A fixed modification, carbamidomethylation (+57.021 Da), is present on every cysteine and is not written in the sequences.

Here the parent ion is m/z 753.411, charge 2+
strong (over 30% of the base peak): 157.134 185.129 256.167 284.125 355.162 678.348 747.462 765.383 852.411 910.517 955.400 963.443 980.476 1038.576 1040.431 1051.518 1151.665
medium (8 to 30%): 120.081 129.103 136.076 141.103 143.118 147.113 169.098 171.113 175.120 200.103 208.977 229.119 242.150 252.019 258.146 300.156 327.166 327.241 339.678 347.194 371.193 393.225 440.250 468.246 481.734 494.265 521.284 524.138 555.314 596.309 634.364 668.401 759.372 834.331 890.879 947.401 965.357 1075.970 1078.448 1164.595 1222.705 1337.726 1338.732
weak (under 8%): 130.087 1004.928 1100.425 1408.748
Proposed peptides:
  PADALQYLLQFAR - 0.99
Theoretical neutral mass: 1504.8038 Da | Explained intensity: 39% | Bonds covered: 10 of 12 | Protein's organism: Homo sapiens | Measured neutral mass: 1504.807 Da
Assigned peaks: 120.081 imm F; 136.076 imm Y; 141.103 a2; 169.098 b2; 175.120 y1; 284.125 b3; 300.156 int. DAL; 327.166 a4; 355.162 b4; 371.193 int. ADAL; 393.225 y3; 440.250 a5; 468.246 b5; 521.284 y4; 596.309 b6; 634.364 y5; 759.372 b7; 910.517 y7; 1038.576 y8; 1151.665 y9; 1222.705 y10; 1337.726 y11; 1338.732 y11 13C

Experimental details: Species of origin: Homo sapiens. Fragmented using HCD.